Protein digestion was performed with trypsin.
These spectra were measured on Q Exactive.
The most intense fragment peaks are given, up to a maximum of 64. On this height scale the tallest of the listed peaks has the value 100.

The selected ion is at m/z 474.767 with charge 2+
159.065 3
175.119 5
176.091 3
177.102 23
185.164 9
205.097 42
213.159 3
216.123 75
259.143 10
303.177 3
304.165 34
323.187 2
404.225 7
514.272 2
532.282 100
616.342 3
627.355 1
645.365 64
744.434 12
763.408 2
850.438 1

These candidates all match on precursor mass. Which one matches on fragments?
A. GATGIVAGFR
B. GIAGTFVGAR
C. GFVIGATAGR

Best fit: C
b and y ions matched: 2 for A, 2 for B and 9 for C.

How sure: 99%
What each peak is: 175.119 (y1) | 177.102 (a2) | 185.164 (internal VI-CO) | 205.097 (b2) | 213.159 (internal VI) | 303.177 (y3) | 304.165 (b3) | 323.187 (y7 2+) | 404.225 (y4) | 514.272 (y6-H2O) | 532.282 (y6) | 627.355 (y7-H2O) | 645.365 (y7) | 744.434 (y8)